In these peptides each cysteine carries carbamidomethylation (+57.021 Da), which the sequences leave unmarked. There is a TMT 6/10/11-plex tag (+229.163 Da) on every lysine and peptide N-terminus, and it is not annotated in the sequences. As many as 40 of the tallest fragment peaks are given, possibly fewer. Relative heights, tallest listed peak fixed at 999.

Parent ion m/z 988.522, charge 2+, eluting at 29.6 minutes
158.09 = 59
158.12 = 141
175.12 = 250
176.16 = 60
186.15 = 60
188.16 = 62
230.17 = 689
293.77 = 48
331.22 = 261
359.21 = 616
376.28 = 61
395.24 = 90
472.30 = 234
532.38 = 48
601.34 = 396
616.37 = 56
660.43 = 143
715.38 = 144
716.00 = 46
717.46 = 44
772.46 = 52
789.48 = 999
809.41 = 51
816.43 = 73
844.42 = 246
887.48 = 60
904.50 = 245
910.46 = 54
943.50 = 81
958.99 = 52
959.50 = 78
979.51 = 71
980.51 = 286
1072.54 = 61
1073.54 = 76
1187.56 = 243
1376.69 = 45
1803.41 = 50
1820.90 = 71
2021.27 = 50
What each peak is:
175.12: y1
532.38: y2
660.43: y3
789.48: y4
904.50: y5
809.41: y11^2
359.21: b1
472.30: b2
601.34: b3
715.38: b4
844.42: b5
943.50: b6
1072.54: b7
1187.56: b8
158.09: y1-17
887.48: y5-17
331.22: a1
816.43: a5
979.51: parent-18^2
230.17: tag ion
1073.54: b7 M+1
Top candidate: ELENEVEN(deam)EQKR - 99%
Modifications: deamidation on N8; Backbone bonds with an ion: 11 of 11; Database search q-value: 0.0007; Observed mass: 1975.029 Da

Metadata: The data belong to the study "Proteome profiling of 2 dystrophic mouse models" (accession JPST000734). This one is from Mus musculus. Sample details: strain: C57BL/6 background; material: tibialis anterior muscle; health: mixed: healthy and Duchenne muscular dystrophy models; time: 16 weeks of age; multiplexed genotypes: wild type, mdx, mdx52 (3 mice each); fraction: IEF fraction 20. Protease: trypsin. The spectra come from Q Exactive, and fragmentation was by HCD.